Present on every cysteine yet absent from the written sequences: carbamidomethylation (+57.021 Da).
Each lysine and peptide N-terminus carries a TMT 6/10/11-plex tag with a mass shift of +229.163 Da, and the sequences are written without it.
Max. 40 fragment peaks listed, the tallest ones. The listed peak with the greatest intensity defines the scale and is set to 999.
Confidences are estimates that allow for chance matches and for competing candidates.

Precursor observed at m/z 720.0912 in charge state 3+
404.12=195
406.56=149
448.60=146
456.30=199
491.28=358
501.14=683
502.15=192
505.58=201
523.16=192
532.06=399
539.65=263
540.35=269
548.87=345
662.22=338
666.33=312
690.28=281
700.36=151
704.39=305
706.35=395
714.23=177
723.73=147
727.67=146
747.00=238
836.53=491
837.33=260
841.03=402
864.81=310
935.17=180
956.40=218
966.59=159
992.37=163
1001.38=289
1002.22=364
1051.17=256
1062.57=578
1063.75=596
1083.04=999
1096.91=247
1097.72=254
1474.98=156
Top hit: RN[Deamidated]ALGPGLSPELGPLPALR (0.85); else something unlisted (0.15)
Modified residues: deamidation on N2
Formula: C94[13C]4H165N26[15N]O27
Calculated monoisotopic mass: 2157.2473 Da
Cleavages seen: 7 of 18
Measured neutral mass: 2157.252 Da
Residues whose order the peaks leave open: R1-N2, A3-G7, P10-E11, L12-G13, P14-L15, P16-R19
Ions assigned:
m/z 501.14: b2
m/z 1062.57: y10
m/z 836.53: y8
m/z 532.06: y10++
m/z 548.87: b9++
m/z 662.22: b11++
m/z 666.33: y6
m/z 747.00: b13++
m/z 505.58: b8++
m/z 456.30: y4
m/z 502.15: b2 isotope
m/z 714.23: precursor-H2O+++
m/z 992.37: b18++ or b8-NH3
m/z 700.36: y14-NH3++ or y14-H2O++
m/z 448.60: b7++

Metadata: This sample is of Homo sapiens origin. Proteins were digested with trypsin. Instrument used: Orbitrap Fusion. Fragmentation used: CID. Fragment tolerance: 0.5 m/z.